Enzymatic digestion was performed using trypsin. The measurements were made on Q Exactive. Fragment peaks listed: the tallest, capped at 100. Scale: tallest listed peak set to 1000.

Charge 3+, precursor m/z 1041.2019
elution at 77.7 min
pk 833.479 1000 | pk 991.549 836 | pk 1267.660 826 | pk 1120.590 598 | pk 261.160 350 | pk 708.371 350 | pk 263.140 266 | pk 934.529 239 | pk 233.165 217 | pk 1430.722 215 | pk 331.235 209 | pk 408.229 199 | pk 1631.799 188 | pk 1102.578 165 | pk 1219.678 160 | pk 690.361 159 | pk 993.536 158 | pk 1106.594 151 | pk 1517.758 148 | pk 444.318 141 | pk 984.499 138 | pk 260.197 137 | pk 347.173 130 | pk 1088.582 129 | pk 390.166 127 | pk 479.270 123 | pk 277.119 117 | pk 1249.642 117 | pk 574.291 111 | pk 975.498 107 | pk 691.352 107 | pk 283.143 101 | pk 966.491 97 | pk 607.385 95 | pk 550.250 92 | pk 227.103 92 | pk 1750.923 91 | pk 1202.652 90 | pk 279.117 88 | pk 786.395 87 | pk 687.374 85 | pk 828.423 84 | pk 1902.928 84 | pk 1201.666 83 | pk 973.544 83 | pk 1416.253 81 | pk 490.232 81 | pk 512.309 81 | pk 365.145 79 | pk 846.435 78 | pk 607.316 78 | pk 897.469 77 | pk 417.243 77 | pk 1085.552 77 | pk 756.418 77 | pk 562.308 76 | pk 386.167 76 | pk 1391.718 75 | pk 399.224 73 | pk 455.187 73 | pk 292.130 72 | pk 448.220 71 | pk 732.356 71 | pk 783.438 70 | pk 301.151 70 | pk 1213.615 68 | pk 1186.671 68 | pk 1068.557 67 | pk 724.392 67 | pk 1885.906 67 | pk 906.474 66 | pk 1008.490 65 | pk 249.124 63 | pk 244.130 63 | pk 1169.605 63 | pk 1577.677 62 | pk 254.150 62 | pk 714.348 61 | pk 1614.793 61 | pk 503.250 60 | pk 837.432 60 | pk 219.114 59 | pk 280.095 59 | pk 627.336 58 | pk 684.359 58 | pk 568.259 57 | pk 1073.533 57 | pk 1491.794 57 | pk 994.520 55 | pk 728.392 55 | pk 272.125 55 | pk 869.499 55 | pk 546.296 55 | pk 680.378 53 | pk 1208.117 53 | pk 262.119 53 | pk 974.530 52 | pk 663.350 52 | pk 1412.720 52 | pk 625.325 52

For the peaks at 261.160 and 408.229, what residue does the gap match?
The residue mass of phenylalanine (F) is 147.068, which matches the gap of 147.069.

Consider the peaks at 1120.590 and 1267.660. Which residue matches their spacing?
The step is 147.070; phenylalanine (F) has residue mass 147.068 and matches it.

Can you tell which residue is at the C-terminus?
Lysine, symbol K.

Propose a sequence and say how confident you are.
FLFAQTPTSLLN[Deamidated]GVNSYFEGTPEYLALK
Assignment confidence: 0.90
Alternative assignments: none close

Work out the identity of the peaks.
260.20 -> y2 | 331.24 -> y3 | 444.32 -> y4 | 607.39 -> y5 | 833.48 -> y7 | 417.24 -> y7^2 | 934.53 -> y8 | 991.55 -> y9 | 1120.59 -> y10 | 1267.66 -> y11 | 1430.72 -> y12 | 1517.76 -> y13 | 1631.80 -> y14 | 1902.93 -> y17 | 261.16 -> b2 | 408.23 -> b3 | 479.27 -> b4 | 708.37 -> b6 | 906.47 -> b8 | 1106.59 -> b10 | 1219.68 -> b11 | 1391.72 -> b13 | 973.54 -> y9-H2O | 974.53 -> y9-NH3 | 1102.58 -> y10-H2O | 1249.64 -> y11-H2O | 625.33 -> y11-H2O^2 | 1412.72 -> y12-H2O | 1885.91 -> y17-NH3 | 690.36 -> b6-H2O | 691.35 -> b6-NH3 | 975.50 -> b9-H2O | 1088.58 -> b10-H2O | 1201.67 -> b11-H2O | 1202.65 -> b11-NH3 | 233.17 -> a2 | 680.38 -> a6 | 219.11 -> int. FA | 227.10 -> int. PE | 249.12 -> int. FE-CO | 272.13 -> int. N[Deamidated]GV | 277.12 -> int. FE | 283.14 -> int. AQT-H2O | 301.15 -> int. AQT | 347.17 -> int. FAQ | 365.15 -> int. NSY | 386.17 -> int. N[Deamidated]GVN | 390.17 -> int. PEY | 399.22 -> int. PTSL | 448.22 -> int. FAQT | 503.25 -> int. PEYL | 512.31 -> int. PTSLL | 574.29 -> int. PEYLA | 627.34 -> int. PTSLLN[Deamidated] | 687.37 -> int. PEYLAL

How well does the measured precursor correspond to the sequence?
Theoretical m/z = 1041.1971, thus error = +4.6 ppm.

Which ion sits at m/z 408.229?
Identity of m/z 408.229: b3 - the first 3 residues (FLF), charge 1+.

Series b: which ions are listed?
b2, b3, b4, b6, b8, b10, b11 and b13.

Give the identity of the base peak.
m/z 833.479 is labelled y7, which refers to the last 7 residues (PEYLALK), charge 1+.